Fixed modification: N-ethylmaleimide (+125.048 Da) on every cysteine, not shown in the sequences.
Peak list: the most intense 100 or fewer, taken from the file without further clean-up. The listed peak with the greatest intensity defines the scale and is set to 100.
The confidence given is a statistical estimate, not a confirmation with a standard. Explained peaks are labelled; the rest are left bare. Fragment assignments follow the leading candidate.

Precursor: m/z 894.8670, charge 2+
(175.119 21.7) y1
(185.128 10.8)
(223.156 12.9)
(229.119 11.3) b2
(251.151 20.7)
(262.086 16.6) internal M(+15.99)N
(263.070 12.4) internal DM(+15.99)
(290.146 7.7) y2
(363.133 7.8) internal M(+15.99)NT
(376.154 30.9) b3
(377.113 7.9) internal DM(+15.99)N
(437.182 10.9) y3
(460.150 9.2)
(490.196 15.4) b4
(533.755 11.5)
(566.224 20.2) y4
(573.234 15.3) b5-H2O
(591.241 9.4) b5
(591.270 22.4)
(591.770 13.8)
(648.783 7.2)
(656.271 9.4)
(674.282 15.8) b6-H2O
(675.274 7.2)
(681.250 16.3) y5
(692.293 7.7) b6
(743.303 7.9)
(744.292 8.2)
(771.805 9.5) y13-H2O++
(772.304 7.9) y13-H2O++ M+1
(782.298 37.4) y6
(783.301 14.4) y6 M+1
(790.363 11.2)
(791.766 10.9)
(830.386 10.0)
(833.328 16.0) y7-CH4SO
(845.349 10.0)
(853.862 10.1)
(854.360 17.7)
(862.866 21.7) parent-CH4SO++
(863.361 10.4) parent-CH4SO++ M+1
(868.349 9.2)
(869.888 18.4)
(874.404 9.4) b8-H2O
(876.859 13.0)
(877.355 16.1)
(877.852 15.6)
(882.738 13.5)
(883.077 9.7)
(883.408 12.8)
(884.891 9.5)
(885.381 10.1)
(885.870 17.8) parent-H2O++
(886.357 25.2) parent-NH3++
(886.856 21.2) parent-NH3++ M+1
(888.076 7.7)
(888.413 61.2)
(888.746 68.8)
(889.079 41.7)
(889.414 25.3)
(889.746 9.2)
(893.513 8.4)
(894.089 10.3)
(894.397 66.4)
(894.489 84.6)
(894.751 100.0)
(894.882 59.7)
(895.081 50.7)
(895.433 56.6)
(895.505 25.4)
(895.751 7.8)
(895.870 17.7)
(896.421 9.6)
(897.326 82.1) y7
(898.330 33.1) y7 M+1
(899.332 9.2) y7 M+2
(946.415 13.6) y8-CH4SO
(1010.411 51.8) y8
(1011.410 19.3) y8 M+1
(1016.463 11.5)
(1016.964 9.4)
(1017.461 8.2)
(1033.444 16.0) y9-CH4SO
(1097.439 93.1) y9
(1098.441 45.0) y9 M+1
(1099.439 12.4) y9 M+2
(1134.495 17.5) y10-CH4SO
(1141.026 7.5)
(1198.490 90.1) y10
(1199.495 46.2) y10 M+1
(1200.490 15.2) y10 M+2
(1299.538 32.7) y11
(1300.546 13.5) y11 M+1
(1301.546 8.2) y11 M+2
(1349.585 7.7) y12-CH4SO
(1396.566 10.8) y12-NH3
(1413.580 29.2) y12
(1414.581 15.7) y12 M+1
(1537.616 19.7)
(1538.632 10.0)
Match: LDM(+15.99)NTTSLDTDEM(+15.99)DR [0.99]
Mods: oxidation on M3 and oxidation on M13
Elemental formula: C68H113N19O33S2
Calculated monoisotopic mass: 1787.7190 Da
Error: +0.3 ppm
Organism: Drosophila melanogaster
Order taken from the database: L1-D2

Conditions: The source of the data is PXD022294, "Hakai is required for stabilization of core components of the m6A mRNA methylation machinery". The sample originates from Drosophila melanogaster. Experimental condition: strain: S2R+; material: cells; silac mix: Hakai knockdown (heavy) vs lacZ control knockdown (light), forward. Digestion: trypsin. MS instrument: Q Exactive Plus | fragmentation: HCD.